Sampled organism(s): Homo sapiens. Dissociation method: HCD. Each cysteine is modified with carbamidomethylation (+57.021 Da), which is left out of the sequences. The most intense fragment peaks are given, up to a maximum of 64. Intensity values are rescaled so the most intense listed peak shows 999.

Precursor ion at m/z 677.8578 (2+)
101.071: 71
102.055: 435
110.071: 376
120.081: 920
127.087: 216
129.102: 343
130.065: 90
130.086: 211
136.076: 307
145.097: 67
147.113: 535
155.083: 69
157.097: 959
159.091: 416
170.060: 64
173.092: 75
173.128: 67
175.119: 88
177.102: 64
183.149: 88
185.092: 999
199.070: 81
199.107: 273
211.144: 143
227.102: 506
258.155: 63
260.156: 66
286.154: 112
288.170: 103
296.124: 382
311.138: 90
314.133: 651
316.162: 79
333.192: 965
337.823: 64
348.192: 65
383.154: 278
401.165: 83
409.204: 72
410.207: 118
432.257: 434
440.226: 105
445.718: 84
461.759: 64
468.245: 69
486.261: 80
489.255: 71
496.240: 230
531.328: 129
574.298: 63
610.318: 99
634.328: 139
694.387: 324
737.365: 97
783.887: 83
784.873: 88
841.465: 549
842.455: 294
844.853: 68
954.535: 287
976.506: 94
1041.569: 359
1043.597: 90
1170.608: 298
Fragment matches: 102.06 = imm. E, 120.08 = imm. F, 129.10 = y1-H2O, 130.09 = y1-NH3, 136.08 = imm. Y, 147.11 = y1, 157.10 = a2, 159.09 = imm. W, 185.09 = b2, 199.11 = int(PE-CO), 227.10 = int(PE), 286.15 = int(VW), 296.12 = b3-H2O, 311.14 = int(FY), 314.13 = b3, 316.16 = y2-NH3, 333.19 = y2, 348.19 = int(SLF), 383.15 = b4-H2O, 401.17 = b4, 410.21 = int(FYV), 432.26 = y3, 496.24 = b5-H2O, 531.33 = y4, 634.33 = y10^2, 694.39 = y5, 841.47 = y6, 954.54 = y7, 1041.57 = y8, 1170.61 = y9
Sequence: SPESLFYVVWK (99%)
Mods: none
Molecular formula: C67H95N13O17
Theoretical neutral mass: 1353.6969 Da
Precursor mass error: +3.1 ppm
Cleavages seen: 10 of 10
From protein: Ubiquitin carboxyl-terminal hydrolase 3 (USP3, Q9Y6I4)
Protein positions: 238-248
Neutral mass: 1353.701 Da
Residues whose order the peaks leave open: none